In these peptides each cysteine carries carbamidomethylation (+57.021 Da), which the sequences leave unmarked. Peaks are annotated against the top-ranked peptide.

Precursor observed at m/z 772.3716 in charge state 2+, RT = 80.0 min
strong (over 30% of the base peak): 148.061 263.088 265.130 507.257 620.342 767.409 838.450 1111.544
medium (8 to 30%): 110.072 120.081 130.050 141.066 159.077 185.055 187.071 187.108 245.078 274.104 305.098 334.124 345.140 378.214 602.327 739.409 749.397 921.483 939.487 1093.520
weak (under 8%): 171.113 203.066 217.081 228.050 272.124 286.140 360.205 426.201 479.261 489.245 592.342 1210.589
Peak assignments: {"620.342": "b5", "507.257": "b4", "767.409": "b6", "1111.544": "b10", "265.130": "b2", "148.061": "y1", "263.088": "y2", "838.450": "b7", "378.214": "b3", "274.104": "internal TGD", "187.071": "internal AD", "245.078": "y2-H2O", "120.081": "imm. F", "159.077": "internal TG", "130.050": "y1-H2O", "110.072": "imm. H", "334.124": "y3", "939.487": "b8", "921.483": "b8-H2O", "345.140": "internal ATGD", "141.066": "internal TG-H2O", "602.327": "b5-H2O", "749.397": "b6-H2O", "272.124": "internal GDV", "479.261": "a4", "489.245": "b4-H2O", "592.342": "a5", "286.140": "internal DVA", "360.205": "b3-H2O", "171.113": "internal VA"}
Proposed peptide: [Formyl]-VHLELFATGDVADE
Assignment confidence: 90%
Competing matches: none found
PTMs: formylation on the N-terminus
Monoisotopic mass: 1542.7202 Da
Precursor mass error: +5.5 ppm
Matched intensity: 90%
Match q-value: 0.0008
From protein: nitric oxide dioxygenase (SMACR_05696, A0A8S8ZP45)
Species: Sordaria macrospora
Measured neutral mass: 1542.729 Da
Order taken from the database: V1-H2, G9-D10

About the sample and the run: Species of origin: Sordaria macrospora. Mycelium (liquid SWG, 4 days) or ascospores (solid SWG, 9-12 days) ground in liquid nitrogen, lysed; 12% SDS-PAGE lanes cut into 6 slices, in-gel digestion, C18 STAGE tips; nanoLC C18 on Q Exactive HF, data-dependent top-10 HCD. Experimental condition: genotype: wild type; medium: SWG medium. Proteins were cut into peptides with trypsin. Setup: Q Exactive HF, HCD.